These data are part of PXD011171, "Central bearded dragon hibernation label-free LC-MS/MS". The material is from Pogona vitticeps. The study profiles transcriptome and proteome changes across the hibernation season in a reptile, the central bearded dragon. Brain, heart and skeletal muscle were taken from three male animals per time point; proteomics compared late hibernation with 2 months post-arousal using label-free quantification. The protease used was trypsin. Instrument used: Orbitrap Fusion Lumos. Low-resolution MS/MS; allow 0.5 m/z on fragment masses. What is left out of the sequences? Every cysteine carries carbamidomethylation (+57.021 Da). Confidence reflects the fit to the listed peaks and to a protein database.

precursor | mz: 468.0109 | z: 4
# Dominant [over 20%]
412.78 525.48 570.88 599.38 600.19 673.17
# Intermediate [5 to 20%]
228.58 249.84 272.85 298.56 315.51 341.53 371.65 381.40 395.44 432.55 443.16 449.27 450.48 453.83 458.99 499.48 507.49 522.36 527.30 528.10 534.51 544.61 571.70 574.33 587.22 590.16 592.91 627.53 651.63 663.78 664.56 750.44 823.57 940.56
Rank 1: VQSPIFGSDDPVKKVPR
Reliability: high
Theoretical neutral mass: 1868.0156 Da; Error: -0.6 ppm; Share of listed intensity explained: 55%; Backbone bonds with an ion: 7 of 16; Protein's organism: Pogona vitticeps; Measured neutral mass: 1868.014 Da
Assignments:
412.78  y7++
449.27  y12+++
499.48  y4
507.49  b5-H2O
525.48  b5
527.30  y9++
570.88  y10++
599.38  y11++
627.53  y5
673.17  y12++
823.57  y7